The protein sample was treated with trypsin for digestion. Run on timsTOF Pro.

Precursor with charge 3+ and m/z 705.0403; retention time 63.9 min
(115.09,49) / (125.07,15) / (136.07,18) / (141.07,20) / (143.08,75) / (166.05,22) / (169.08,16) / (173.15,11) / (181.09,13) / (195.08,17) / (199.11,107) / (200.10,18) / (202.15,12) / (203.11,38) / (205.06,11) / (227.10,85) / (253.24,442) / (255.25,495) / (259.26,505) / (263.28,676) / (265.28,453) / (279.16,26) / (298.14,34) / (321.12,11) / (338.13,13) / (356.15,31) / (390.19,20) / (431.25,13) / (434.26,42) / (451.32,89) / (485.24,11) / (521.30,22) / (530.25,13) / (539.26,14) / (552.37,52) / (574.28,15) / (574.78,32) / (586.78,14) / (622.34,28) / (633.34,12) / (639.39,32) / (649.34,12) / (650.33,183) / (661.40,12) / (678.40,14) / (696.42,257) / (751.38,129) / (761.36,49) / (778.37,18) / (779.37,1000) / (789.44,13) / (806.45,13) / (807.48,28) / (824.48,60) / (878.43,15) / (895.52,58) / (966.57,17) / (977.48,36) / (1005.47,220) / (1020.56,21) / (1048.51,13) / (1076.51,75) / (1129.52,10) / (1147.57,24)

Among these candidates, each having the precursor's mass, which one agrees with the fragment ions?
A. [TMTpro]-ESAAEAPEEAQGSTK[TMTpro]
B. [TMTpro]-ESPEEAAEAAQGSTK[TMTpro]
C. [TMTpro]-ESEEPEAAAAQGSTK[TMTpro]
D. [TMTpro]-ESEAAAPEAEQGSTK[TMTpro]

Best fit: C
Ion types: b and y; matched: 7 for A, 8 for B, 12 for C and 7 for D.

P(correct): 90%
Explained peaks: 298.14 = int. PEA; 338.13 = int. EEP-H2O; 356.15 = int. EEP; 434.26 = b1; 451.32 = y1; 552.37 = y2; 622.34 = a3; 639.39 = y3; 650.33 = b3; 678.40 = y4-H2O; 696.42 = y4; 751.38 = a4; 761.36 = b4-H2O; 779.37 = b4; 824.48 = y5; 895.52 = y6; 966.57 = y7; 977.48 = a6; 1005.47 = b6; 1020.56 = y8-NH3; 1048.51 = a7; 1076.51 = b7; 1129.52 = b8-H2O